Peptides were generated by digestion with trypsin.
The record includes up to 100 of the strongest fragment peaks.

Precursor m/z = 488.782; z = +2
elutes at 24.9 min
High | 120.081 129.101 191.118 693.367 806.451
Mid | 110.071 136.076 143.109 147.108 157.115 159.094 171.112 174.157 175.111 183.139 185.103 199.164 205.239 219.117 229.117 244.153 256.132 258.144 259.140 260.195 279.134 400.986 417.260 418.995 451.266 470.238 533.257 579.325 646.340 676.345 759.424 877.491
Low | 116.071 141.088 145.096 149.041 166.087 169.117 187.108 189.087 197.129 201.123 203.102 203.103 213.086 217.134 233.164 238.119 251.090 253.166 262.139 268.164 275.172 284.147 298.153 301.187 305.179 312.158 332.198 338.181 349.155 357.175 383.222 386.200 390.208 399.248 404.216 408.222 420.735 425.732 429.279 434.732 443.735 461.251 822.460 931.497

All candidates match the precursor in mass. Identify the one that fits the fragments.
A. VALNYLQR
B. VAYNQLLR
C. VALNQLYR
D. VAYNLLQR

(C)
Matches (b and y ions) = 5 for A, 3 for B, 7 for C and 3 for D.

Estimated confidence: 99%
Fragment matches: Imm-Y 136.076 | b2 171.112 | y2 338.181 | y3 451.266 | y4 579.325 | y5-NH3 676.345 | y5 693.367 | y6 806.451 | y7 877.491